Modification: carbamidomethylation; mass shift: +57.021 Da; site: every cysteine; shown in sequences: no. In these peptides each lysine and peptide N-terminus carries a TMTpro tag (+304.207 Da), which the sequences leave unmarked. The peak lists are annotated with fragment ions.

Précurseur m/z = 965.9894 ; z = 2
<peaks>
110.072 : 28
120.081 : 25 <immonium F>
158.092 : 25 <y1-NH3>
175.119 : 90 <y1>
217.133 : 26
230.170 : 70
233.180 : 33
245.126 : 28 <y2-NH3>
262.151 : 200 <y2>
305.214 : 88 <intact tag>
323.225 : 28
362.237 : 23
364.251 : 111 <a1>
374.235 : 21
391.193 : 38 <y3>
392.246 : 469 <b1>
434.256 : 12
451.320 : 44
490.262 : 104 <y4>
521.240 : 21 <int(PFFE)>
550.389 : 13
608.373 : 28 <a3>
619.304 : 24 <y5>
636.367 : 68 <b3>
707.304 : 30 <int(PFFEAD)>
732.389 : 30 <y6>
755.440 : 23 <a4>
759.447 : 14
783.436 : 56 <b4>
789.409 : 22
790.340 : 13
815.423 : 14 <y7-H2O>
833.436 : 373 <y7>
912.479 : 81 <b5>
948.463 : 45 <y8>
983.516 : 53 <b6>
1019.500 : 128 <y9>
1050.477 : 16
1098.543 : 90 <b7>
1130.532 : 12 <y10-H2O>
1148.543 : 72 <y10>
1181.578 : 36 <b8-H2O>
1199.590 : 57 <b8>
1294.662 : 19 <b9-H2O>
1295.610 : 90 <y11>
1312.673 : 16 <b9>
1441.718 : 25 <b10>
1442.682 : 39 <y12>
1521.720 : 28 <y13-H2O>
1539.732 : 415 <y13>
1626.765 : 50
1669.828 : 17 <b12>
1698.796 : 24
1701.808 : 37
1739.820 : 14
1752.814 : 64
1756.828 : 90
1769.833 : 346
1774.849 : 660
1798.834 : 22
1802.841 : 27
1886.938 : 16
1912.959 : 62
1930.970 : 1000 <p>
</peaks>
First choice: SPFFEADTLEVESR - 99%
Modified residues: only the fixed ones
Formula: C80[13C]7H132N18[15N]2O29
Theoretical neutral mass: 1929.9645 Da
Intensity explained: 70%
Backbone bonds with an ion: 13 of 13
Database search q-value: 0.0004
Source protein: non-specific serine/threonine protein kinase (SPEG, A0A9F5IYB1)
Location: 3349-3362
Organism: Python bivittatus
Neutral mass: 1929.964 Da
Residues the ladder does not order: none

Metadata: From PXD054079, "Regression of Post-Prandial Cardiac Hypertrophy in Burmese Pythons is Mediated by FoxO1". This sample is of Python bivittatus origin. Recorded for this sample: material: heart ventricle tissue; mixed: pooled feeding timepoints (TMT multiplex). The digestion used trypsin. The mass spectrometer used for acquisition was Q Exactive HF-X. Multiply charged fragments may be listed at their singly charged m/z, since the data were charge-deconvoluted.